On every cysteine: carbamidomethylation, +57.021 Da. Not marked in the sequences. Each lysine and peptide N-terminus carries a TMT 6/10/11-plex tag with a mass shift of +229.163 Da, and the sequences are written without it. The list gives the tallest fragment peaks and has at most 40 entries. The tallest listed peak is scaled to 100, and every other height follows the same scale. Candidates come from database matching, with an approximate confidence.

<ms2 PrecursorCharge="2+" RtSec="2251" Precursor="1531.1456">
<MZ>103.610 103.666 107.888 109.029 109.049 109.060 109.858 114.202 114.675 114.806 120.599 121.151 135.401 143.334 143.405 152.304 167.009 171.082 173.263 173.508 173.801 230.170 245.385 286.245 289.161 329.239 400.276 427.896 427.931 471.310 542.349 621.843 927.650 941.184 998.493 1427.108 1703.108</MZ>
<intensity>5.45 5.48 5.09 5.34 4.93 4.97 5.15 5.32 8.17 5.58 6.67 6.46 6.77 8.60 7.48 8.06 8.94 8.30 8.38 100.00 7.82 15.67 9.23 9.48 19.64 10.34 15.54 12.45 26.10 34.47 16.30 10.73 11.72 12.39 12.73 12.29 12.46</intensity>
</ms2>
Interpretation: VAAAPDEDLDGDDEDDAEDENNIDNR - 60%
Precursor neutral mass: 3060.277 Da
Matched peaks: 230.170 = whole tag, 289.161 = y2, 329.239 = b1, 400.276 = b2, 471.310 = b3, 542.349 = b4, 998.493 = b8

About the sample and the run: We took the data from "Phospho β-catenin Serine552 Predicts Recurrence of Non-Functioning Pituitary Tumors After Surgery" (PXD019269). Derived from Homo sapiens. Proteolysis was carried out with trypsin. Fragment spectra were generated by HCD and measured on LTQ Orbitrap.